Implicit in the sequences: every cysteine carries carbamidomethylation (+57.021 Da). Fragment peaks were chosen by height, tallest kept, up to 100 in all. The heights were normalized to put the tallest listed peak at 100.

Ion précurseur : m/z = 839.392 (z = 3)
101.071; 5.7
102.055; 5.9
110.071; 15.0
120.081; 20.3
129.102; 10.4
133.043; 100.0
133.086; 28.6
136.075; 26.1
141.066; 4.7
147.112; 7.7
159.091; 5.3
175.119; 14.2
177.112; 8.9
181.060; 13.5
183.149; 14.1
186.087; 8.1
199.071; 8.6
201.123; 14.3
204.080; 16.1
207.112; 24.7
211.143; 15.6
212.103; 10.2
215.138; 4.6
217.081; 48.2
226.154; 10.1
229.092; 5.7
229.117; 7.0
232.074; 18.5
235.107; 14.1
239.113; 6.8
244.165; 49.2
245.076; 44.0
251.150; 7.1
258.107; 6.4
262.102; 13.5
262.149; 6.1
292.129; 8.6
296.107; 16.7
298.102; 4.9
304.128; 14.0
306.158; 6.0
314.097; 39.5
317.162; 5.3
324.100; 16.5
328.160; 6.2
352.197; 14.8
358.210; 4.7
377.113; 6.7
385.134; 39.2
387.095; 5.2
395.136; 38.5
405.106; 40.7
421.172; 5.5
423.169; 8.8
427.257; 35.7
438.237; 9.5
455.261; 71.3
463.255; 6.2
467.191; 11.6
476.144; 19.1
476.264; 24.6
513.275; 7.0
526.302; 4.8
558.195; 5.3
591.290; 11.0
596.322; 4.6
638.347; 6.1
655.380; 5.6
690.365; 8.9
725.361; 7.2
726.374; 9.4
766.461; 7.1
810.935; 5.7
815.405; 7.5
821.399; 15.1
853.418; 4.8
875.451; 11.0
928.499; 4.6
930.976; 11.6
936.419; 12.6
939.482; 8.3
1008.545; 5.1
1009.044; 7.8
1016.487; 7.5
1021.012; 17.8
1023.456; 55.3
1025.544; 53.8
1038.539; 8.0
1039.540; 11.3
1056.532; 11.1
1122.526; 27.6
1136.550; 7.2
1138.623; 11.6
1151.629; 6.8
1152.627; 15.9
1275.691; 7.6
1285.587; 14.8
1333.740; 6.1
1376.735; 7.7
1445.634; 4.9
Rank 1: DECAYQEMITHLPLCSIPNPK [confident, 99%]
Molecular formula: C108H170N28O35S3 | Bond coverage: 17 of 20 | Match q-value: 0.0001 | Stretches of unproven order: D1-E2, M8-I9, S16-I17
Labelled peaks:
133.043 imm C(cam)
455.261 y4+
1025.544 y9+
244.165 y2+
217.081 a2+
245.076 b2+
405.106 b3+
395.136 internal-CAY
136.075 imm Y
476.144 b4+
1021.012 y17++
110.071 imm H
352.197 internal-ITH
1138.623 y10+
930.976 y16-NH3++
1056.532 y18++
875.451 y15++
129.102 y1-H2O+
226.154 y2-H2O+
438.237 y4-NH3+
939.482 y16++
1376.735 y12+
147.112 y1+
1275.691 y11+
815.405 y7+
1136.550 y19++
513.275 y9++
377.113 a3+
638.347 y11++
102.055 imm E
810.935 y14++
101.071 imm Q
655.380 y6+
421.172 internal-YQE
387.095 b3-H2O+
358.210 y3+
928.499 y8+

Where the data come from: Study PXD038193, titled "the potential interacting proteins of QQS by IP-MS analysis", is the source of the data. Material from Arabidopsis thaliana was analysed. Recorded for this sample: material: anthers; time: flower stage 12-15; genotype: QQS overexpression (35S:QQS-Flag); extract: anti-FLAG immunoprecipitation. The proteins underwent trypsin digestion. Data were collected with HCD fragmentation on LTQ.